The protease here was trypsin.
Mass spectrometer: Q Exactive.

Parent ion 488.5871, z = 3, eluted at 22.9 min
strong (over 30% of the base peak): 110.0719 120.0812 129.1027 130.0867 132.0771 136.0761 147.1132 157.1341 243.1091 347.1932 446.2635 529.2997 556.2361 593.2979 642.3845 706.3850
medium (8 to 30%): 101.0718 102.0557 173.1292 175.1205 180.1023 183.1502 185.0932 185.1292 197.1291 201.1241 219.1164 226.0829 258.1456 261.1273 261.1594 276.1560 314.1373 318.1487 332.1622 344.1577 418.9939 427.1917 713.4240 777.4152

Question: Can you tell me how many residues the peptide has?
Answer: 13 amino acid residues.

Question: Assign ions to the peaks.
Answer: 147.1132 = y1 +K, 276.1560 = y2 +E, 347.1932 = y3 +A, 446.2635 = y4 +V, 593.2979 = y5 +M[Oxidation], 706.3850 = y6 +L, 777.4152 = y7 +A, 243.1091 = b2 +NQ, 344.1577 = b3 +T, 129.1027 = y1-H2O, 130.0867 = y1-NH3, 258.1456 = y2-H2O, 529.2997 = y5-CH4SO, 642.3845 = y6-CH4SO, 713.4240 = y7-CH4SO, 226.0829 = b2-NH3, 427.1917 = b4-H2O, 556.2361 = b5-H2O, 157.1341 = int(LA-CO), 185.1292 = int(LA), 261.1273 = int(LM[Oxidation]), 318.1487 = int(M[Oxidation]VA), 332.1622 = int(ALM[Oxidation]), 101.0718 = imm. Q, 102.0557 = imm. E

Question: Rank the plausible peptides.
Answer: NQTTELALM[Oxidation]VAEK
Match probability: 99%

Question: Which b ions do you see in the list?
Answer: b2 and b3.

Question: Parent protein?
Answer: ATP synthase subunit b (atpF, A0A0K2GI75), residues 128 to 140.

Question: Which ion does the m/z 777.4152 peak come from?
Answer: The peak at m/z 777.4152 belongs to y7, i.e. the last 7 residues (ALMVAEK), charge 1+.